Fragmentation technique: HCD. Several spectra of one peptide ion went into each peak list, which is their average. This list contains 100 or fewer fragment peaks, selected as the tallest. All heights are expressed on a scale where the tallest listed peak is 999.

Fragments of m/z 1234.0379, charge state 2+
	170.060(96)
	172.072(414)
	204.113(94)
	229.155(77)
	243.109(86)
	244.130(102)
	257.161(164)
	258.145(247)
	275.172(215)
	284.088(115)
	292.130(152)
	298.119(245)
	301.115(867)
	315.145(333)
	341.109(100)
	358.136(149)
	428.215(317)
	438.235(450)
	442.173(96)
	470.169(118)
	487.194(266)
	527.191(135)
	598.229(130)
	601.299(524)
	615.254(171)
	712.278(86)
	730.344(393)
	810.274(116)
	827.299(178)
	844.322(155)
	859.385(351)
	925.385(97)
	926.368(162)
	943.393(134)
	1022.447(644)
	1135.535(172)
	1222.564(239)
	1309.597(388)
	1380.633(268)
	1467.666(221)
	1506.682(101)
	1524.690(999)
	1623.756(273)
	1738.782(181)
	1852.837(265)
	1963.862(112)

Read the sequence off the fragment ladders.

The uncharged mass of the precursor at m/z 1234.0379 (2+) is 2466.061 Da.

Take water plus a proton (19.018) as the start and read the y series from the C-terminus:
y2 275.172: +256.154 = tentatively K + Q, order unknown
y3 438.235: +163.063 = Y
y4 601.299: +163.064 = Y
y5 730.344: +129.045 = E
y6 859.385: +129.041 = E
y7 1022.447: +163.062 = Y
y8 1135.535: +113.088 = L/I
y9 1222.564: +87.029 = S
y10 1309.597: +87.033 = S
y11 1380.633: +71.036 = A
y12 1467.666: +87.033 = S
y13 1524.690: +57.024 = G
y14 1623.756: +99.066 = V
y15 1738.782: +115.026 = D
y16 1852.837: +114.055 = N
MH+ minus the last y ion: 614.23 = a gap (residues unknown)

Reading from the N-terminal end, the b series starts at a proton (1.007):
b2 172.072: +171.065 = tentatively G + N, order unknown
b3 301.115: +129.043 = E
b4 487.194: +186.079 = W
b5 615.254: +128.060 = Q
b7 844.322: +229.068 = tentatively D + N, order unknown
b8 943.393: +99.071 = V

From these steps alone: {171.065}EWQNDVGSASSLYEEYY{256.154}. L stands for leucine or isoleucine, which have the same mass.

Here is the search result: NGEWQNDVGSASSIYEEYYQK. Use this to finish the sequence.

- NG: calculated 171.064, observed 171.065
- QK: calculated 256.154, observed 256.154
Total: 2466.061 Da calculated, 2466.061 Da from the precursor.

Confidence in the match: near certain, 99%
Marked peaks: 172.072: b2, 243.109: int QN, 244.130: int VGS, 257.161: y2-H2O, 258.145: y2-NH3, 275.172: y2, 284.088: b3-NH3, 292.130: int YQ, 301.115: b3, 315.145: int WQ, 358.136: int QND, 438.235: y3, 470.169: b4-NH3, 487.194: b4, 598.229: b5-NH3, 601.299: y4, 615.254: b5, 730.344: y5, 827.299: b7-NH3, 844.322: b7, 859.385: y6, 925.385: b8-H2O, 926.368: b8-NH3, 943.393: b8, 1022.447: y7, 1135.535: y8, 1222.564: y9, 1309.597: y10, 1380.633: y11, 1467.666: y12, 1506.682: y13-H2O, 1524.690: y13, 1623.756: y14, 1738.782: y15, 1852.837: y16, 1963.862: y17-NH3